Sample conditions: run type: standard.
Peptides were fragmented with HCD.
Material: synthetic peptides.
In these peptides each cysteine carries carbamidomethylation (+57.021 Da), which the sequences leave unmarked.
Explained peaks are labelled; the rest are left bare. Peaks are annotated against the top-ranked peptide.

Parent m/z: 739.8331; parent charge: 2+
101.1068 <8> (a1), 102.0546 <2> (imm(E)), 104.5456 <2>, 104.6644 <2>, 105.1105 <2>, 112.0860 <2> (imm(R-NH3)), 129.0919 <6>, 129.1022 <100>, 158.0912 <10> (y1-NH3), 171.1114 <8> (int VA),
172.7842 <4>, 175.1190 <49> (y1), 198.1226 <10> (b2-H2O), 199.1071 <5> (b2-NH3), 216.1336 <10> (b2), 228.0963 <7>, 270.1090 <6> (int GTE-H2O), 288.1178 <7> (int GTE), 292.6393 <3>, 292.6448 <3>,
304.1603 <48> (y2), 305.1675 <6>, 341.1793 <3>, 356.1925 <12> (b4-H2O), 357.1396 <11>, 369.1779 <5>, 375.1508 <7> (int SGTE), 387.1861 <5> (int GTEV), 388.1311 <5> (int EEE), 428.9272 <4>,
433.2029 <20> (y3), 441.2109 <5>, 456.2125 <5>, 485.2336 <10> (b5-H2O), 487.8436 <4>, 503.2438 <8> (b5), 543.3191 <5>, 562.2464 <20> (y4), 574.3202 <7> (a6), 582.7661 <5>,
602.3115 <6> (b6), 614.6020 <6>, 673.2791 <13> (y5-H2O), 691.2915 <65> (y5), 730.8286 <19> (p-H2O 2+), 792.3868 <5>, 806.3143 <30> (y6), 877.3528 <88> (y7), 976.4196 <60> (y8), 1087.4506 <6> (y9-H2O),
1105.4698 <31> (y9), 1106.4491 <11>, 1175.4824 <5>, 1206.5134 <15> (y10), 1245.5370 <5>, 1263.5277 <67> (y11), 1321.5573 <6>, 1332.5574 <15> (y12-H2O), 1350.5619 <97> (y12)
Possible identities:
- KSGTEVADEEEER, probability 0.99
Modified residues: none
Molecular formula: C58H95N17O28
Precursor error: -1.1 ppm
Order not shown by the fragments: none